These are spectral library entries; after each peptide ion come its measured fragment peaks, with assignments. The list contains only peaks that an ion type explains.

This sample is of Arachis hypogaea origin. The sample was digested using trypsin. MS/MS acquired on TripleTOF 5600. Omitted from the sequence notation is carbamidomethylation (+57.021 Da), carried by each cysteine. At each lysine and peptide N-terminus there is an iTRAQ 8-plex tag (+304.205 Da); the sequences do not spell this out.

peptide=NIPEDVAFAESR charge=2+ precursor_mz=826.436
175.121  0.017 y1, 262.152  0.069 y2, 305.210  0.017 whole tag, 342.129  0.023 int. PED, 391.256  0.019 a1
419.253  0.227 b1, 512.236  0.016 y9++, 532.335  0.132 b2, 592.269  0.012 y5-NH3, 609.292  0.010 y5
779.406  0.105 y7, 873.447  0.019 b5, 894.434  0.019 y8, 1023.485  0.016 y9, 1043.565  0.011 b7
1102.529  0.011 y10-H2O, 1120.518  0.176 y10, 1233.595  0.032 y11, 1651.852  1.000 parent
Chance of being right: 0.99

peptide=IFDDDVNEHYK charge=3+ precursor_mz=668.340
110.073  1.000 immonium H, 136.077  0.314 immonium Y, 381.146  0.114 int. NEH, 390.306  0.140 a1, 418.290  0.584 b1
451.323  0.797 y1, 565.362  0.116 b2, 614.384  0.415 y2, 680.375  0.264 b3, 751.440  0.114 y3
880.468  0.119 y4, 910.432  0.646 b5, 1009.496  0.164 b6, 1123.569  0.165 b7, 1252.585  0.140 b8
Chance of being right: 0.99

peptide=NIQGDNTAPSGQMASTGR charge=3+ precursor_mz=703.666
287.100  0.069 int. GDN, 305.210  0.145 whole tag, 370.172  0.279 int. PSGQ, 419.262  0.579 b1, 420.218  0.090 y4
491.248  0.124 y5, 504.341  0.300 a2, 532.343  0.424 b2, 632.403  0.100 a3, 660.394  0.355 b3
717.433  0.152 b4, 750.352  0.086 y7, 790.360  0.097 y8-NH3, 807.393  0.117 y8, 832.447  0.124 b5
894.418  0.310 y9, 946.484  0.231 b6, 973.457  0.097 y10-H2O, 974.445  0.186 y10-NH3, 991.463  1.000 y10
1029.525  0.197 b7-H2O, 1062.486  0.076 y11, 1118.579  0.230 b8
Chance of being right: 0.99

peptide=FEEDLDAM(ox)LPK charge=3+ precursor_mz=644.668
424.287  0.047 a1, 451.327  0.300 y1, 452.283  0.232 b1, 548.367  1.000 y2, 581.317  0.201 b2
661.449  0.082 y3, 682.367  0.047 a3, 710.370  0.146 b3, 808.491  0.050 y4, 825.389  0.542 b4
938.472  0.151 b5, 1035.477  0.043 b6-H2O, 1053.505  0.303 b6, 1124.549  0.212 b7
Chance of being right: 0.99

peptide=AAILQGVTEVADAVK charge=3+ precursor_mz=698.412
186.089  0.110 int. QG, 305.211  0.190 whole tag, 376.244  0.362 b1, 447.281  0.709 b2, 451.320  0.680 y1
532.371  0.214 a3, 550.385  0.254 y2, 560.363  1.000 b3, 621.430  0.233 y3, 673.452  0.715 b4
736.448  0.214 y4, 801.511  0.079 b5, 807.476  0.332 y5, 858.533  0.325 b6, 906.561  0.115 y6
957.605  0.178 b7, 1040.655  0.168 b8-H2O
Chance of being right: 0.99